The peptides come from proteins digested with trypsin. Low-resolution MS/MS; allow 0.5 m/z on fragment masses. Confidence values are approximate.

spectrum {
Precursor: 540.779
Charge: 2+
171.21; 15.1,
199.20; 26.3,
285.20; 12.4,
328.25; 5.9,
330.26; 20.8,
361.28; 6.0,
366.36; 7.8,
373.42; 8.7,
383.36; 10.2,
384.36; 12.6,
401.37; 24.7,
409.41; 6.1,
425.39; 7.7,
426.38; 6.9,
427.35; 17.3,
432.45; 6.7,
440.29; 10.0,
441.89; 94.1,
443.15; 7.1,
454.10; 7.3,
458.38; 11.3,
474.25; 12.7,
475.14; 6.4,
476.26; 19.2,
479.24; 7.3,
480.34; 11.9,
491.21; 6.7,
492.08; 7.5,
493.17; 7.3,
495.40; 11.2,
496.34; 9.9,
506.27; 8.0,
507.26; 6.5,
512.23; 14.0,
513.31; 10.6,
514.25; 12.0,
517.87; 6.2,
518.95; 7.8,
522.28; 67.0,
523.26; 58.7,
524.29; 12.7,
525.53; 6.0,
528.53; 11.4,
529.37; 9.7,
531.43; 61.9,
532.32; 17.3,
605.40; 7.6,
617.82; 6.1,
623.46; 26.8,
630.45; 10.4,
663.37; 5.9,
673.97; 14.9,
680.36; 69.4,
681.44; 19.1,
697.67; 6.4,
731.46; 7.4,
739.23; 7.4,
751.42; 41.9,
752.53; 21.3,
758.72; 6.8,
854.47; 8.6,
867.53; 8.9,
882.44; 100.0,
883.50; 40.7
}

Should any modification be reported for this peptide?
Nope.

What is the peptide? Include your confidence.
* VVMAGFDSVR	confident

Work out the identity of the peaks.
a2 = 171.21; b2 = 199.20; b3 = 330.26; y3 = 361.28; b4 = 401.37; b5-H2O = 440.29; y8 2+ = 441.89; b5 = 458.38; y4 = 476.26; parent-H2O 2+ = 531.43; y5 = 623.46; y6-NH3 = 663.37; y6 = 680.36; y6 isotope = 681.44; y7 = 751.42; y7 isotope = 752.53; y8 = 882.44; y8 isotope = 883.50

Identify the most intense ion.
The peak at m/z 882.44 is the ion y8, which here means the last 8 residues (MAGFDSVR), charge 1+.